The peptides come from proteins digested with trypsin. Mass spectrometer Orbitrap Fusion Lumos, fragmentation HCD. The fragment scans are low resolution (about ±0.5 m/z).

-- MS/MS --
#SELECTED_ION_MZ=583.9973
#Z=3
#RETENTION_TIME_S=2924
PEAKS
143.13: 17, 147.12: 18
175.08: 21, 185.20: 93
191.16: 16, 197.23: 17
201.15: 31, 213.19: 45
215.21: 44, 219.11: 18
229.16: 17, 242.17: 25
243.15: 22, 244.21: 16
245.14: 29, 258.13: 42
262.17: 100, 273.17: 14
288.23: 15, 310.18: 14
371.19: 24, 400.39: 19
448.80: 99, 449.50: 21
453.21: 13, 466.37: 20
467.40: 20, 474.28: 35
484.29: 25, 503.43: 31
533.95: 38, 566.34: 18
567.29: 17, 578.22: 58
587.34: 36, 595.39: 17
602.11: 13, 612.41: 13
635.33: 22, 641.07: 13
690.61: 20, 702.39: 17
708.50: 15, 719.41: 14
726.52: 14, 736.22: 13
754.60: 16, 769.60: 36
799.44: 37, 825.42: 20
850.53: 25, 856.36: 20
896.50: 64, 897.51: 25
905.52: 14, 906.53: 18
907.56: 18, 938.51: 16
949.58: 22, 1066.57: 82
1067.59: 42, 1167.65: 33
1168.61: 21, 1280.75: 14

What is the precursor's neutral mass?
The value is 1748.970 Da, the product of (m/z − 1.00728) and 3.

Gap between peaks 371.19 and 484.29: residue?
The gap equals 113.10 and corresponds to leucine or isoleucine (L/I), which has a residue mass of 113.08.

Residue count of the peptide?
Residues: 15.

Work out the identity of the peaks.
- 175.08: y1
- 262.17: y2
- 474.28: y4
- 587.34: y5
- 702.39: y6
- 799.44: y7
- 400.39: y7++
- 896.50: y8
- 448.80: y8++
- 690.61: y12++
- 754.60: y13++
- 503.43: y13+++
- 371.19: b3
- 484.29: b4
- 726.52: b6
- 245.14: y2-NH3
- 466.37: b4-H2O
- 595.39: b5-H2O
- 708.50: b6-H2O
- 215.21: a2
- 467.40: b8-H2O++ or b4-NH3
- 578.22: prec-H2O+++
- 897.51: y8 iso1

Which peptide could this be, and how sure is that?
EIKLELKPPDIPDSR (very strong)

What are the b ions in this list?
b3, b4 and b6.